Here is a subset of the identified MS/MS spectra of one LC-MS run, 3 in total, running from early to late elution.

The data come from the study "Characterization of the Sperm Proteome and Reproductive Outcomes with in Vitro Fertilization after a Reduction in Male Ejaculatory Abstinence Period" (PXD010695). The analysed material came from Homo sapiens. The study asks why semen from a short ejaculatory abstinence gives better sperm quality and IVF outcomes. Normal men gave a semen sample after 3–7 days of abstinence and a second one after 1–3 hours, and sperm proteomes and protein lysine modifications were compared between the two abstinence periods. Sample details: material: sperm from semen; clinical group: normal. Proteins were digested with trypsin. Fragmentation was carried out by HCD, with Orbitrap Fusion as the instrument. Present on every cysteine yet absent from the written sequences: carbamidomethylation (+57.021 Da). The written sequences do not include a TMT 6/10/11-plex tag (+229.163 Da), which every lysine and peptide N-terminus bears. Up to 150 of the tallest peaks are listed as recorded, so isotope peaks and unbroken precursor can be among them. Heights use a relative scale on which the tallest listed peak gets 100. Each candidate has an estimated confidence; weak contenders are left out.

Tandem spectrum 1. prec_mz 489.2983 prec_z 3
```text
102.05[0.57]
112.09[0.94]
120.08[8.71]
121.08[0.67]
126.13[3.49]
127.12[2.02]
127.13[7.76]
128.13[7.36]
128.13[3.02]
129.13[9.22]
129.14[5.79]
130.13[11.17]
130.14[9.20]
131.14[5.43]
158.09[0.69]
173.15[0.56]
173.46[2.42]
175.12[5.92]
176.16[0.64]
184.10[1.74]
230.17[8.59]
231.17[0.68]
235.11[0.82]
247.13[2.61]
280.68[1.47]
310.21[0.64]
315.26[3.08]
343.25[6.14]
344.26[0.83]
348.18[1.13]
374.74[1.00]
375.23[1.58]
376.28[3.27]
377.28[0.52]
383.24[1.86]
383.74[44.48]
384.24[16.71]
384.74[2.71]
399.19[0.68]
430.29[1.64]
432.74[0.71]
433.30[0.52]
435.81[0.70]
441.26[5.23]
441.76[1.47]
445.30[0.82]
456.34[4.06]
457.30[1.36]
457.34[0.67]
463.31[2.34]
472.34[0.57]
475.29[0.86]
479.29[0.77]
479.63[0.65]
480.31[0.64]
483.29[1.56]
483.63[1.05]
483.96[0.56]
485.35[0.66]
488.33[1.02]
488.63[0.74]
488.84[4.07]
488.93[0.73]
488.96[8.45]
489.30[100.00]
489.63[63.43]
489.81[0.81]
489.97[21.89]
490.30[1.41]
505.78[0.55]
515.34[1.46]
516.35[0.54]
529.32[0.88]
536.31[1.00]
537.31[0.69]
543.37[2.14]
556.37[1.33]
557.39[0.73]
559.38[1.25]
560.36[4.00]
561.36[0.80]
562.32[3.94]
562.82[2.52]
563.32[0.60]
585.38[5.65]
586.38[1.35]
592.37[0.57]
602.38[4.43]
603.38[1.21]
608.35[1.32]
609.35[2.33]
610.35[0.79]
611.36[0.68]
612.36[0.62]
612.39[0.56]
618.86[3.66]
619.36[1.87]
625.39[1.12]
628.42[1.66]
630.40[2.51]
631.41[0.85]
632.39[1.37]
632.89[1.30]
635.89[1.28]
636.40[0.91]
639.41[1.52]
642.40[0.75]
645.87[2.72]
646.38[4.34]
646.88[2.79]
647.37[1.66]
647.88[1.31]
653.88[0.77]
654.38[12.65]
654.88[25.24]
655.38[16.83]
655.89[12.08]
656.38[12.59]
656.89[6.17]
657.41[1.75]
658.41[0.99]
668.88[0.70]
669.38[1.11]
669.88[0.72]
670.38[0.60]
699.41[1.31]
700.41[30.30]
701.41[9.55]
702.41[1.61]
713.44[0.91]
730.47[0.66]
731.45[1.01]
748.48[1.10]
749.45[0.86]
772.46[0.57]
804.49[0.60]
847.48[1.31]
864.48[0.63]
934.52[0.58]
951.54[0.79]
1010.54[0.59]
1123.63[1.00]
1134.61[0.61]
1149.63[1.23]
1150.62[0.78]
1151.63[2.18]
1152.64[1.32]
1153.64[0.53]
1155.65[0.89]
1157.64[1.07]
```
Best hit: ILEDFSKR - 0.99
Calculated mass: 1464.8706 Da
Organism: Homo sapiens
Measured neutral mass: 1464.873 Da
Residues whose order the peaks leave open: none
Peak annotations:
| m/z | ion |
|---|---|
| 489.30 | precursor^3 |
| 489.63 | precursor^3 isotope |
| 383.74 | y4^2 |
| 700.41 | b4 |
| 489.97 | precursor^3 2nd isotope |
| 384.24 | y4^2 isotope |
| 130.13 | reporter |
| 701.41 | b4 isotope |
| 129.13 | reporter |
| 130.14 | reporter |
| 120.08 | imm. F |
| 230.17 | intact tag |
| 127.13 | reporter |
| 128.13 | reporter |
| 343.25 | b1 |
| 175.12 | y1 |
| 129.14 | reporter |
| 585.38 | b3 |
| 131.14 | reporter |
| 441.26 | y5^2 |
| 602.38 | y3-17 |
| 456.34 | b2 |
| 562.32 | y7^2 |
| 126.13 | reporter |
| 315.26 | a1 |
| 128.13 | reporter |
| 384.74 | y4^2 2nd isotope |
| 562.82 | y7^2 isotope |
| 127.12 | reporter |
| 702.41 | b4 2nd isotope |
| 375.23 | y4-17^2 |
| 483.29 | precursor-18^3 |
| 441.76 | y5^2 isotope |
| 490.30 | precursor^3 3rd isotope |
| 586.38 | b3 isotope |
| 847.48 | b5 |
| 603.38 | y3-17 isotope |
| 483.63 | precursor-18^3 isotope |
| 374.74 | y4-18^2 |
| 1123.63 | y7 |
| 112.09 | imm. R-17 |
| 749.45 | y4-17 |
| 344.26 | b1 isotope |
| 445.30 | int SK |
| 235.11 | int FS |
| 557.39 | a3 |
| 432.74 | y5-17^2 |
| 158.09 | y1-17 |
| 231.17 | intact tag isotope |
| 121.08 | imm. F isotope |
| 457.34 | b2 isotope |
| 310.21 | y3^2 |
| 864.48 | y5-17 |
| 563.32 | y7^2 2nd isotope |
| 1010.54 | y6 |
| 934.52 | b6 |
| 592.37 | int FSK |
| 102.05 | imm. E |
| 483.96 | precursor-18^3 2nd isotope |
| 505.78 | y6^2 |

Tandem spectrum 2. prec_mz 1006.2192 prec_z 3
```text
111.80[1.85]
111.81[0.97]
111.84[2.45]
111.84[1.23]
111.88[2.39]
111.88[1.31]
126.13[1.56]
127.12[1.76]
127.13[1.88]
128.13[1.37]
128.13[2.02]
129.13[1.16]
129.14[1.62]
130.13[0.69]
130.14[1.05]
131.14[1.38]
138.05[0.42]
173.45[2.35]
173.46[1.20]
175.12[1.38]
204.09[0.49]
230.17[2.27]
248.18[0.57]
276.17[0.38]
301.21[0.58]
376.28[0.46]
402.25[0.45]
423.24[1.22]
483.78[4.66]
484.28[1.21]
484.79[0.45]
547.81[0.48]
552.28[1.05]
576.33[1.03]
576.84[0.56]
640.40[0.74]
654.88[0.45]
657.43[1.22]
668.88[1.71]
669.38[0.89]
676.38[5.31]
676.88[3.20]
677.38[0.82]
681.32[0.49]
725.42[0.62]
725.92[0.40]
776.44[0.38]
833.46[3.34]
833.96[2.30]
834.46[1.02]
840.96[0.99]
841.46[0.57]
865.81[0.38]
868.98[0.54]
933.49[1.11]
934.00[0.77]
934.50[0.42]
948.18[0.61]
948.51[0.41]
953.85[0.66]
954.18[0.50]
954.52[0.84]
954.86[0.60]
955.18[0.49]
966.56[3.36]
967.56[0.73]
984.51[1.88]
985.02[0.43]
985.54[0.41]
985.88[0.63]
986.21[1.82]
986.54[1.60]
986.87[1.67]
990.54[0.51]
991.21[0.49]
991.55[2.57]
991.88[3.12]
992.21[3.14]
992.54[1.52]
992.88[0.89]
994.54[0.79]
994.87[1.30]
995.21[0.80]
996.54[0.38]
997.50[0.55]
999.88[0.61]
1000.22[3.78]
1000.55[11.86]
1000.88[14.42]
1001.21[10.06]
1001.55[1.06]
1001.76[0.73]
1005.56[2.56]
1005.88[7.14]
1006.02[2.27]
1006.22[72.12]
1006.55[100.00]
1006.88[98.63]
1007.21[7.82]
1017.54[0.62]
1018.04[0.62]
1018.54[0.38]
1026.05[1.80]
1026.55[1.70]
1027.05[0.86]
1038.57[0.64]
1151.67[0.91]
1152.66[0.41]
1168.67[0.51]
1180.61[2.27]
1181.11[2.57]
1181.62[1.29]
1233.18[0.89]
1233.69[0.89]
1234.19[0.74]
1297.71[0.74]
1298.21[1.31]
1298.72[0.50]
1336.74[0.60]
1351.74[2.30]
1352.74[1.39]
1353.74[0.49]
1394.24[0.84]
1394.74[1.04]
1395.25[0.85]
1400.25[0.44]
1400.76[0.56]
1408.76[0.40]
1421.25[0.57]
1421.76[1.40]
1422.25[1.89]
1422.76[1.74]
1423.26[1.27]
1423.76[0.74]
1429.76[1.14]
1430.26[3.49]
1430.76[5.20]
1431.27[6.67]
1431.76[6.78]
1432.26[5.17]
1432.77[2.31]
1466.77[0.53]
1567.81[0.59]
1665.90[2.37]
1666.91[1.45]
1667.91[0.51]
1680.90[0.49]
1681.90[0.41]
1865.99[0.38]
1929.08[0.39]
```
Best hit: ATVRPPDQLELTDAELKEEFTR - 0.99
Calculated mass: 3015.6283 Da
Organism: Homo sapiens
Measured neutral mass: 3015.636 Da
Residues whose order the peaks leave open: V3-R4, P5-D7, L9-E10
Peak annotations:
| m/z | ion |
|---|---|
| 1006.55 | precursor^3 isotope |
| 1006.88 | precursor^3 2nd isotope |
| 1006.22 | precursor^3 |
| 1000.88 | precursor-17^3 isotope |
| 1000.55 | precursor-17^3 |
| 1001.21 | precursor-17^3 2nd isotope |
| 1007.21 | precursor^3 3rd isotope |
| 676.38 | y9^2 |
| 483.78 | b7^2 |
| 1000.22 | precursor-18^3 |
| 966.56 | b7 |
| 833.46 | b13^2 |
| 676.88 | y9^2 isotope |
| 1181.11 | y18^2 isotope |
| 1665.90 | b13 |
| 833.96 | b13^2 isotope |
| 1351.74 | y9 |
| 1180.61 | y18^2 |
| 230.17 | intact tag |
| 128.13 | reporter |
| 1422.25 | b21^2 isotope |
| 127.13 | reporter |
| 1026.05 | y15^2 |
| 127.12 | reporter |
| 1422.76 | b21^2 2nd isotope |
| 668.88 | b10^2 |
| 1026.55 | y15^2 isotope |
| 129.14 | reporter |
| 126.13 | reporter |
| 1666.91 | b13 isotope |
| 1421.76 | b21^2 |
| 1352.74 | y9 isotope |
| 175.12 | y1 |
| 131.14 | reporter |
| 128.13 | reporter |
| 1298.21 | b19^2 isotope |
| 1181.62 | y18^2 2nd isotope |
| 1423.26 | b21^2 3rd isotope |
| 657.43 | b4 |
| 423.24 | y3 |
| 484.28 | b7^2 isotope |
| 129.13 | reporter |
| 933.49 | b15^2 |
| 1001.55 | precursor-17^3 3rd isotope |
| 130.14 | reporter |
| 552.28 | y4 |
| 576.33 | y7^2 |
| 834.46 | b13^2 2nd isotope |
| 840.96 | y12^2 |
| 1151.67 | y7 |
| 669.38 | b10^2 isotope |
| 1233.18 | b18^2 |
| 1233.69 | b18^2 isotope |
| 1027.05 | y15^2 2nd isotope |
| 677.38 | y9^2 2nd isotope |
| 934.00 | b15^2 isotope |
| 640.40 | b4-17 |
| 1297.71 | b19^2 |
| 1234.19 | b18^2 2nd isotope |
| 967.56 | b7 isotope |
| 130.13 | reporter |
| 1038.57 | y6 |
| 1018.04 | y15-17^2 isotope |
| 725.42 | b11^2 |
| 1017.54 | y15-17^2 |
| 1336.74 | b10 |
| 1567.81 | y11 |
| 301.21 | b1 |
| 841.46 | y12^2 isotope |
| 576.84 | y7^2 isotope |
| 868.98 | b14^2 |
| 1466.77 | y10 |
| 1667.91 | b13 2nd isotope |
| 1168.67 | b17^2 |
| 1298.72 | b19^2 2nd isotope |
| 1353.74 | y9 2nd isotope |
| 681.32 | y5 |
| 1680.90 | y12 |
| 547.81 | b8^2 |
| 402.25 | b2 |
| 484.79 | b7^2 2nd isotope |
| 934.50 | b15^2 2nd isotope |
| 1681.90 | y12 isotope |
| 1152.66 | y7 isotope |
| 725.92 | b11^2 isotope |
| 1865.99 | b15 |
| 1018.54 | y15-17^2 2nd isotope |
| 276.17 | y2 |

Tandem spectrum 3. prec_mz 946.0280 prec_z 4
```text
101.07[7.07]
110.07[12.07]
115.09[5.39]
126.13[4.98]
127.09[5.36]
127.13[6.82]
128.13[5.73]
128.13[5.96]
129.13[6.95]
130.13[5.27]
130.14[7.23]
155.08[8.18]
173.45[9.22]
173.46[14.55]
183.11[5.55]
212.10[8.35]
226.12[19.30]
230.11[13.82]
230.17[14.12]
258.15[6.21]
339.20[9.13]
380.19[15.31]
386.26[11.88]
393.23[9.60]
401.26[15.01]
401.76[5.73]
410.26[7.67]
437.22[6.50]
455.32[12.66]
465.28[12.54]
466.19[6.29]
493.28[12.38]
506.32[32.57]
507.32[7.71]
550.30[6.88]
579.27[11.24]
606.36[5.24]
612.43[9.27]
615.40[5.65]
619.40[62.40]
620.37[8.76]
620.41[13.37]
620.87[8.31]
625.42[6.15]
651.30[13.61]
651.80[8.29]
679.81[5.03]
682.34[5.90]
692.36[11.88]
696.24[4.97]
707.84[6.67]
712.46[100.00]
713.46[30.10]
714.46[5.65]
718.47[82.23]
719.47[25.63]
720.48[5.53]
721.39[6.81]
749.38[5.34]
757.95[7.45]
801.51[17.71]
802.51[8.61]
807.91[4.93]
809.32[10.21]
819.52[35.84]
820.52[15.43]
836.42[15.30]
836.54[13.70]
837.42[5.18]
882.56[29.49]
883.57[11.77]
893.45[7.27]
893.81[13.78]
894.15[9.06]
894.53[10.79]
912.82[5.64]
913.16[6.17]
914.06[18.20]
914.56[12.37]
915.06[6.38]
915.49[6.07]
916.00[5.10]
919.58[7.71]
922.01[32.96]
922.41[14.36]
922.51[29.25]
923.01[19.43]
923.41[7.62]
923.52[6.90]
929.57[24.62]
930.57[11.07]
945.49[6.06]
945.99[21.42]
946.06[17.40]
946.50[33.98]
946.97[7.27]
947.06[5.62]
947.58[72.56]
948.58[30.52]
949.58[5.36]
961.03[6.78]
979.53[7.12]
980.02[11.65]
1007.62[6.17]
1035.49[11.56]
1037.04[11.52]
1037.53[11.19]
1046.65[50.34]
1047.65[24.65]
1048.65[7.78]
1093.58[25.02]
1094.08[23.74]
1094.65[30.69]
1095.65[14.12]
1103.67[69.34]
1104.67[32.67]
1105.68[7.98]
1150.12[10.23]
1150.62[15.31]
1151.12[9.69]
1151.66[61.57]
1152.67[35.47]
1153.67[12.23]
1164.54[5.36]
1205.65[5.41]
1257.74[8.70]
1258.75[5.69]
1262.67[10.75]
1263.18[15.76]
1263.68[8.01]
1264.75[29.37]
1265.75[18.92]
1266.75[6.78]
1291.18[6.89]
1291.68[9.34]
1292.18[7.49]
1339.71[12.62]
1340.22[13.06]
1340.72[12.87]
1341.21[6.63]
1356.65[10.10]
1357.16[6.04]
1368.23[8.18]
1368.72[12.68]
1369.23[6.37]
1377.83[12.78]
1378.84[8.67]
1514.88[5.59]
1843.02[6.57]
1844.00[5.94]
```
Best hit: YIIVTQVGPGPQILDDPCAHLLGPDGLPKPAA - 0.99
Calculated mass: 3780.0690 Da
Organism: Homo sapiens
Measured neutral mass: 3780.083 Da
Residues whose order the peaks leave open: Q6-V7, P11-Q12, P17-A19, P24-D25, G26-L27, P30-A32
Peak annotations:
| m/z | ion |
|---|---|
| 712.46 | y5 |
| 718.47 | b4 |
| 1103.67 | b8 |
| 619.40 | b3 |
| 1151.66 | y10 |
| 1046.65 | b7 |
| 819.52 | b5 |
| 1152.67 | y10 isotope |
| 922.01 | y16^2 |
| 1104.67 | b8 isotope |
| 506.32 | b2 |
| 1094.65 | y9 |
| 713.46 | y5 isotope |
| 882.56 | y7 |
| 1264.75 | y11 |
| 922.51 | y16^2 isotope |
| 719.47 | b4 isotope |
| 1093.58 | y19^2 |
| 1047.65 | b7 isotope |
| 929.57 | b6-18 |
| 1094.08 | y19^2 isotope |
| 923.01 | y16^2 2nd isotope |
| 226.12 | int PQ |
| 1265.75 | y11 isotope |
| 801.51 | b5-18 |
| 1263.18 | y22^2 isotope |
| 820.52 | b5 isotope |
| 380.19 | int PGPQ |
| 1150.62 | y20^2 isotope |
| 230.17 | intact tag |
| 1095.65 | y9 isotope |
| 230.11 | int TQ |
| 620.41 | b3 isotope |
| 1340.22 | y24^2 isotope |
| 1340.72 | y24^2 2nd isotope |
| 1377.83 | y12 |
| 1368.72 | y25^2 isotope |
| 455.32 | int PK |
| 1339.71 | y24^2 |
| 493.28 | int PGPQI |
| 1153.67 | y10 2nd isotope |
| 110.07 | imm. H |
| 692.36 | int PCAHLL |
| 883.57 | y7 isotope |
| 980.02 | y17^2 isotope |
| 1037.04 | y18^2 |
| 579.27 | int PCAHL |
| 1037.53 | y18^2 isotope |
| 930.57 | b6-18 isotope |
| 1262.67 | y22^2 |
| 1150.12 | y20^2 |
| 1151.12 | y20^2 2nd isotope |
| 393.23 | b1 |
| 1291.68 | y23^2 isotope |
| 339.20 | int PQI |
| 1257.74 | b10 |
| 1378.84 | y12 isotope |
| 802.51 | b5-18 isotope |
| 212.10 | int GPG |
| 1368.23 | y25^2 |
| 155.08 | int GP |
| 1263.68 | y22^2 2nd isotope |
| 1105.68 | b8 2nd isotope |
| 1048.65 | b7 2nd isotope |
| 507.32 | b2 isotope |
| 1292.18 | y23^2 2nd isotope |
| 757.95 | y13^2 |
| 130.14 | reporter |
| 979.53 | y17^2 |
| 101.07 | imm. Q |
| 129.13 | reporter |
| 923.52 | y16^2 3rd isotope |
| 1291.18 | y23^2 |
| 127.13 | reporter |
| 1266.75 | y11 2nd isotope |
| 1341.21 | y24^2 3rd isotope |
| 1843.02 | y16 |
| 1369.23 | y25^2 2nd isotope |
| 466.19 | int PCAH |
| 258.15 | y3 |
| 625.42 | int GLPK |
| 128.13 | reporter |
| 682.34 | int PQILDD |
| 128.13 | reporter |
| 1258.75 | b10 isotope |
| 615.40 | y4 |
| 714.46 | y5 2nd isotope |
| 1514.88 | y13 |
| 720.48 | b4 2nd isotope |
| 127.09 | int GP-28 |
| 130.13 | reporter |
| 606.36 | int PGPQIL |
| 126.13 | reporter |